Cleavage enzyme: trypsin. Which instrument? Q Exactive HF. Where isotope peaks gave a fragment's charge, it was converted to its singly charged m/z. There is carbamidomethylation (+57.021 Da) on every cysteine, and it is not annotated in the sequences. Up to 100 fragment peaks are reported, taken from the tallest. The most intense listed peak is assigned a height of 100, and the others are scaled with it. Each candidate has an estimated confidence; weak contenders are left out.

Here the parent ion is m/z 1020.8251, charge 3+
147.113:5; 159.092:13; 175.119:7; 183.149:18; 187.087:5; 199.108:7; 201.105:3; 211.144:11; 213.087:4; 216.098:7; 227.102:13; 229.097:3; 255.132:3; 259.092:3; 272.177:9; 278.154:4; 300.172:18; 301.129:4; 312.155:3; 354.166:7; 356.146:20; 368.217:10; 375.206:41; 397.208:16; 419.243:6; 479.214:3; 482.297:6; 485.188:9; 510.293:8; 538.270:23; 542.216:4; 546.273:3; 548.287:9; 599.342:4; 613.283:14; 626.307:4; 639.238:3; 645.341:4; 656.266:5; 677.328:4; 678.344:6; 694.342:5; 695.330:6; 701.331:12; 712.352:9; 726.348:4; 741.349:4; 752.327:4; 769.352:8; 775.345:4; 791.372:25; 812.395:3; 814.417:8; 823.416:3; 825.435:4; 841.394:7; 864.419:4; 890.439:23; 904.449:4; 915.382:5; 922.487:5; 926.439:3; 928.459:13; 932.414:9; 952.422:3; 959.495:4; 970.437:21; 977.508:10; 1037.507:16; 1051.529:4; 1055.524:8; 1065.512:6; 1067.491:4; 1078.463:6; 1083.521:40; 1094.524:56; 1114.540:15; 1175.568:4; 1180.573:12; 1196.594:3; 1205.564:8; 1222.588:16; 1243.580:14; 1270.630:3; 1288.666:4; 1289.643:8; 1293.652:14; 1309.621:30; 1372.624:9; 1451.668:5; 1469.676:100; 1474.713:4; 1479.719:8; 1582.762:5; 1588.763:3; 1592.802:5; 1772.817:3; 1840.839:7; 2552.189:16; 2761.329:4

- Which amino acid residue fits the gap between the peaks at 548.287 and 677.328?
  The residue mass of glutamate (E) is 129.043, which matches the gap of 129.041.

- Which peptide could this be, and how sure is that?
  LWYTVDKAPDVWNYSQGFVNEEMIR, probability 99%

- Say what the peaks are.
  159.092 = W immonium; 175.119 = y1; 272.177 = a2; 300.172 = b2; 312.155 = int PDV; 419.243 = y3; 479.214 = int YTVD; 546.273 = b4-H2O; 548.287 = y4; 645.341 = b5-H2O; 677.328 = y5; 775.345 = int PDVWNY; 791.372 = y6; 890.439 = y7; 959.495 = b8-H2O; 977.508 = b8; 1037.507 = y8; 1094.524 = y9; 1205.564 = y10-NH3; 1222.588 = y10; 1288.666 = b11; 1309.621 = y11; 1372.624 = y23-NH3^2+; 1772.817 = y14

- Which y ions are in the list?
  y1, y3, y4, y5, y6, y7, y8, y9, y10, y11 and y14.